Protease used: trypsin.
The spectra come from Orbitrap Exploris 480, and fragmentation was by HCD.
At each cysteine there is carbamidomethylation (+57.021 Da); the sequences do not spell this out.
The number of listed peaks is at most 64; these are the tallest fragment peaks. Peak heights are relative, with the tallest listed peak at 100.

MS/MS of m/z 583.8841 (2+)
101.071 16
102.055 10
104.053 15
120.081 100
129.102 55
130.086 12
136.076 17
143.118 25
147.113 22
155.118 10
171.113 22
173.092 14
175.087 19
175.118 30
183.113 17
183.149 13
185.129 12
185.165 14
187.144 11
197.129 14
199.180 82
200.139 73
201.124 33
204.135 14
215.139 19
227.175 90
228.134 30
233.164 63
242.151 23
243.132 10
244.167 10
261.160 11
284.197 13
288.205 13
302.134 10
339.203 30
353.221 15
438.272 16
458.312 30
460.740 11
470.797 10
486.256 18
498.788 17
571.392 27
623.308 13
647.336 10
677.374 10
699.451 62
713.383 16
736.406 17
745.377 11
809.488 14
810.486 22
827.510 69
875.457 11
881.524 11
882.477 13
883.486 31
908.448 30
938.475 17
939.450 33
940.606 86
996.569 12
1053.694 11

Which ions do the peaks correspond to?
y1+: 175.118
y2+: 288.205
y4+: 458.312
y5+: 571.392
y6+: 699.451
y7+: 827.510
y8+: 940.606
y8++: 470.797
y9+: 1053.694
b2+: 227.175
y7-NH3+: 810.486
a2+: 199.180
LGI internal: 284.197
imm Q: 101.071

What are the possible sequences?
ILLQQLGIIR (99%)

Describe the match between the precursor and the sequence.
The mass error is -0.9 ppm, as the calculated m/z is 583.8846.

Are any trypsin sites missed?
No missed cleavages.